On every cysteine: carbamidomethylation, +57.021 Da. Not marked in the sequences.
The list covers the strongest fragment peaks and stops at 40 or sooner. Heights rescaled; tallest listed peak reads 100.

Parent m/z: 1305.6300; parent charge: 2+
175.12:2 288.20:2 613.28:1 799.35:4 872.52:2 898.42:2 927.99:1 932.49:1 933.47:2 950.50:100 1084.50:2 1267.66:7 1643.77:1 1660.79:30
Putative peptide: [Acetyl]-GRHCGALRVLNSYWVGEDSTYK (60%)
Measured neutral mass: 2609.245 Da
Fragment ions: y5 at 613.28; y7 at 799.35; y8 at 898.42; y9 at 1084.50; y14-NH3 at 1643.77; y14 at 1660.79

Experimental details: Species sampled: Homo sapiens. Sample conditions: run type: fraction series; strain: HEK293; material: cells; dose: 250 µg peptide; fraction: 03. The spectra were recorded with HCD fragmentation.